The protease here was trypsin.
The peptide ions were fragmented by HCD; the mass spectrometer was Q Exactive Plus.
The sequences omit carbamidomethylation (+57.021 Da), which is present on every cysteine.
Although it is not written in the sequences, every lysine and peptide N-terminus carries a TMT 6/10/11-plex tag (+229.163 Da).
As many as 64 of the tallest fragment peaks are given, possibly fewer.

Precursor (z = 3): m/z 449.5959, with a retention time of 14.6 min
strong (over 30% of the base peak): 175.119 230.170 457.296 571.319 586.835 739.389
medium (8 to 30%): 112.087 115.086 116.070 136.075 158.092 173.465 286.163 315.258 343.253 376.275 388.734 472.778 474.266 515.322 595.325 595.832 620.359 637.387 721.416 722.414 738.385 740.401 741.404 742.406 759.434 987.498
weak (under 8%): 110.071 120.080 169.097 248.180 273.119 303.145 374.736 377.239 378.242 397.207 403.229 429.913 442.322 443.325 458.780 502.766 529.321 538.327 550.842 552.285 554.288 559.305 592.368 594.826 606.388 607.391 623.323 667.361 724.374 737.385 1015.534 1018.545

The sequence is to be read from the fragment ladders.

For precursor m/z 449.5959 and charge 3+: neutral mass 1345.766 Da.

Series: y; read from: C-terminus; start: water plus a proton (19.018):
y1 175.119: +156.101 = R
y3 403.229: +228.110 = possibly D + L/I, or E + V, or M + P
y4 474.266: +71.037 = A
y5 571.319: +97.053 = P
Remaining mass between the last y ion and MH+: 775.45 = an unresolved gap

b ladder (N-terminus first), start = proton (1.007):
b1 343.253: +342.246 = L/I with the terminal +229.16
b2 457.296: +114.043 = N
b3 620.359: +163.063 = Y

Given the precursor mass, the b ion at 620.359 and the y ion at 571.319 break bonds that are 156.10 apart: R

Together the steps give LNYRPA[228.110 Da]R, with each open stretch written as its mass. L is written for L/I.

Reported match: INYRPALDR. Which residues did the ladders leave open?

- LD: calculated 228.111, observed 228.110
The whole peptide comes to 1345.767 Da, against 1345.766 measured.

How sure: 99%
Identified fragments: 112.09 = R-NH3 immonium; 136.08 = Y immonium; 158.09 = y1-NH3; 169.10 = internal PA; 175.12 = y1; 230.17 = whole tag; 273.12 = y2-NH3; 286.16 = y5^2; 315.26 = a1; 343.25 = b1; 388.73 = b4^2; 397.21 = internal PALD; 403.23 = y3; 457.30 = b2; 472.78 = b6^2; 474.27 = y4; 502.77 = y8^2; 529.32 = b7^2; 554.29 = y5-NH3; 571.32 = y5; 586.84 = b8^2; 592.37 = a3; 620.36 = b3; 759.43 = b4-NH3; 987.50 = y8-NH3